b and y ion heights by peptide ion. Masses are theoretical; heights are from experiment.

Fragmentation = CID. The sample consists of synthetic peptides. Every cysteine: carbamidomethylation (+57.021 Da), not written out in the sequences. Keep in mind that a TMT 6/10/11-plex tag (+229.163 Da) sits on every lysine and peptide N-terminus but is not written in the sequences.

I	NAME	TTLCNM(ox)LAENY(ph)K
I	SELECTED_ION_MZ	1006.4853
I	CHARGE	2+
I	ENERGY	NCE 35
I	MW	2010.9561
                  m/z    Relative intensity                 label
=================================================================
              331.218                     3                    b1
              376.276                     9                    y1
              432.266                     4                    b2
              545.350                     8                    b3
              619.305                     5                    y2
              705.380                     7                    b4
              733.348                    16                    y3
              734.314                     4                  y9++
              819.423                     8                    b5
              841.380                    21                 y11++
              862.391                     4                    y4
              933.428                    18                    y5
              966.459                   100                    b6
             1046.512                     6                    y6
             1079.543                     7                    b7
             1150.580                     5                    b8
             1193.547                     3                    y7
             1279.622                     9                    b9
             1307.590                     5                    y8
             1393.665                     3                   b10
             1467.621                     2                    y9
             1580.705                     2                   y10
             1636.695                     3                   b11
             1681.753                     2                   y11
//

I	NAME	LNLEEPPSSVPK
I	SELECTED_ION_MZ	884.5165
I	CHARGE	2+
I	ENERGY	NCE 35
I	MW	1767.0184
                  m/z    Relative intensity                 label
=================================================================
              343.254                     5                    b1
              376.276                     6                    y1
              457.297                     8                    b2
              470.787                     2                  y7++
              473.328                    71                    y2
              570.381                    11                    b3
              572.397                     3                    y3
              659.429                     3                    y4
              699.424                    33                    b4
              746.461                     4                    y5
              828.466                   100                    b5
              843.514                     8                    y6
              925.519                     6                    b6
              940.567                    83                    y7
             1069.609                     7                    y8
             1109.604                     3                    b8
             1196.636                     9                    b9
             1198.652                     6                    y9
             1295.704                    26                   b10
             1311.736                     3                   y10
             1425.779                     4                   y11
//

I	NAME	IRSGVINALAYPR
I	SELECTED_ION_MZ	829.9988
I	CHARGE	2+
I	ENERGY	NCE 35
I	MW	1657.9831
                  m/z    Relative intensity                 label
=================================================================
              272.172                     8                    y2
              343.254                     8                    b1
              402.722                     1                  y7++
              428.284                     2                  b6++
              435.235                     6                    y3
              485.306                    26                  b7++
              499.355                    10                    b2
              506.272                    19                    y4
              508.798                     1                  y9++
              520.824                    35                  b8++
              577.366                    68                  b9++
              586.387                     3                    b3
              612.885                   100                 b10++
              619.356                     6                    y5
              643.409                     4                    b4
              658.875                    10                 y12++
              690.393                    10                    y6
              694.417                    31                 b11++
              742.477                    21                    b5
              804.436                     9                    y7
              855.561                     6                    b6
              917.520                    10                    y8
              969.604                     9                    b7
             1016.589                     4                    y9
             1040.641                    12                    b8
             1073.610                    23                   y10
             1153.725                    13                    b9
             1160.642                    50                   y11
             1224.763                    31                   b10
             1316.743                     2                   y12
             1387.826                    34                   b11
             1484.879                    21                   b12
//

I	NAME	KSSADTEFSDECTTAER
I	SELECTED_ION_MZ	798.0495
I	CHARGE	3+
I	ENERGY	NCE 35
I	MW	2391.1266
                  m/z    Relative intensity                 label
=================================================================
              289.151                    12                  y5++
              294.218                     2                  b1++
              304.162                     1                    y2
              337.734                     3                  b2++
              375.199                     2                    y3
              381.250                     8                  b3++
              416.768                     3                  b4++
              433.687                     1                  y7++
              474.282                   100                  b5++
              476.246                     3                    y4
              491.201                     4                  y8++
              524.806                    11                  b6++
              577.294                     5                    y5
              587.428                     3                    b1
              589.327                    37                  b7++
              608.251                     2                 y10++
              662.861                    30                  b8++
              672.772                     1                 y11++
              674.460                     2                    b2
              706.377                     8                  b9++
              723.296                     1                 y12++
              737.325                    15                    y6
              761.492                     8                    b3
              763.891                    60                 b10++
              780.810                    23                 y13++
              828.412                    11                 b11++
              832.529                     2                    b4
              866.367                    32                    y7
              903.360                     1                 y16++
              908.427                     8                 b12++
              947.556                     7                    b5
              958.951                     4                 b13++
              981.394                    13                    y8
             1009.475                     2                 b14++
             1044.993                     5                 b15++
             1048.604                     3                    b6
             1068.426                    27                    y9
             1109.515                    14                 b16++
             1177.646                     6                    b7
             1215.495                    19                   y10
             1324.715                     1                    b8
             1344.537                     4                   y11
             1445.585                    25                   y12
             1560.612                     1                   y13
//

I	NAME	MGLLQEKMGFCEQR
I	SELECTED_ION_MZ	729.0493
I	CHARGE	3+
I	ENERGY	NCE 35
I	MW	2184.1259
                  m/z    Relative intensity                 label
=================================================================
              303.178                    27                    y2
              361.211                     8                    b1
              418.232                     7                    b2
              432.220                     2                    y3
              531.316                    17                    b3
              592.251                     5                    y4
              629.883                    26                  b7++
              642.823                    44                  y8++
              644.400                    23                    b4
              695.404                    36                  b8++
              707.344                    23                  y9++
              739.319                     3                    y5
              771.374                    10                 y10++
              772.459                    13                    b5
              796.341                    18                    y6
              797.448                    33                 b10++
              827.916                    17                 y11++
              877.464                    22                 b11++
              884.458                     7                 y12++
              901.501                    15                    b6
              912.969                    38                 y13++
              927.381                    11                    y7
              941.985                   100                 b12++
             1006.014                    29                 b13++
             1284.639                     3                    y8
             1413.682                     2                    y9
//

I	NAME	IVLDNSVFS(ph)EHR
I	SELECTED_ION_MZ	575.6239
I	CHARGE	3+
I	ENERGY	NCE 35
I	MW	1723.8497
                  m/z    Relative intensity                 label
=================================================================
              175.119                    12                    y1
              221.114                     1                  y3++
              312.178                    23                    y2
              343.254                    29                    b1
              378.147                    44                  y5++
              427.681                    90                  y6++
              441.220                    23                    y3
              442.323                    44                    b2
              471.197                    25                  y7++
              528.219                    59                  y8++
              555.407                   100                    b3
              585.732                     5                  y9++
              608.219                    29                    y4
              642.274                    12                 y10++
              670.434                    89                    b4
              691.809                     7                 y11++
              755.287                    74                    y5
              775.876                    24                 b11++
              784.477                    87                    b5
              854.356                    49                    y6
              871.509                    78                    b6
              941.388                     5                    y7
              970.577                    37                    b7
             1117.646                     2                    b8
//

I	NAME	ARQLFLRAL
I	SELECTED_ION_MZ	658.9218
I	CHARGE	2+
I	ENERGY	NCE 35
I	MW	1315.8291
                  m/z    Relative intensity                 label
=================================================================
              301.207                     4                    b1
              359.240                     4                    y3
              423.263                     4                  b5++
              457.308                     8                    b2
              472.324                     4                    y4
              479.805                     8                  b6++
              508.822                     4                  y8++
              557.856                   100                  b7++
              585.367                    23                    b3
              593.375                    29                  b8++
              619.393                     4                    y5
              698.451                     2                    b4
              732.477                     6                    y6
              845.519                     6                    b5
              860.535                    13                    y7
              958.604                     8                    b6
//

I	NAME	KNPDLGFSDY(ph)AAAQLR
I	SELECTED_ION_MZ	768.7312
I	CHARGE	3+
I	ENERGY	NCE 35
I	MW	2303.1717
                  m/z    Relative intensity                 label
=================================================================
              288.203                     5                    y2
              294.218                     3                  b1++
              351.239                    12                  b2++
              399.766                     4                  b3++
              416.262                     4                    y3
              457.279                   100                  b4++
              487.299                     5                    y4
              513.821                    22                  b5++
              542.332                    28                  b6++
              558.336                     5                    y5
              587.428                     5                    b1
              611.269                     2                 y10++
              615.866                    28                  b7++
              629.373                     7                    y6
              639.779                     2                 y11++
              659.382                    14                  b8++
              701.471                     9                    b2
              716.895                    48                  b9++
              753.835                     3                 y13++
              802.361                     1                 y14++
              838.410                     9                 b10++
              859.383                     2                 y15++
              872.403                    24                    y7
              873.929                    18                 b11++
              909.447                    14                 b12++
              913.551                     5                    b4
              944.966                     8                 b13++
              987.430                     9                    y8
             1008.995                    17                 b14++
             1026.635                     8                    b5
             1065.537                    12                 b15++
             1074.462                    36                    y9
             1083.656                     3                    b6
             1221.530                     4                   y10
             1230.725                     2                    b7
             1278.551                    10                   y11
             1391.635                    21                   y12
             1603.715                     3                   y14
//

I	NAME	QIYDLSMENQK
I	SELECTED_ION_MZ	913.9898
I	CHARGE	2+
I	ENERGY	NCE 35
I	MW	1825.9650
                  m/z    Relative intensity                 label
=================================================================
              358.229                    22                    b1
              376.276                    10                    y1
              471.313                    21                    b2
              504.334                     6                    y2
              618.377                    23                    y3
              634.376                    12                    b3
              735.379                     1                 y10++
              747.420                    13                    y4
              749.403                   100                    b4
              862.487                    23                    b5
              878.460                    14                    y5
              949.519                    14                    b6
              965.492                    33                    y6
             1078.576                    78                    y7
             1080.560                     7                    b7
             1193.603                    21                    y8
             1209.602                    16                    b8
             1323.645                     5                    b9
             1356.667                    33                    y9
             1451.704                     7                   b10
             1469.751                    24                   y10
//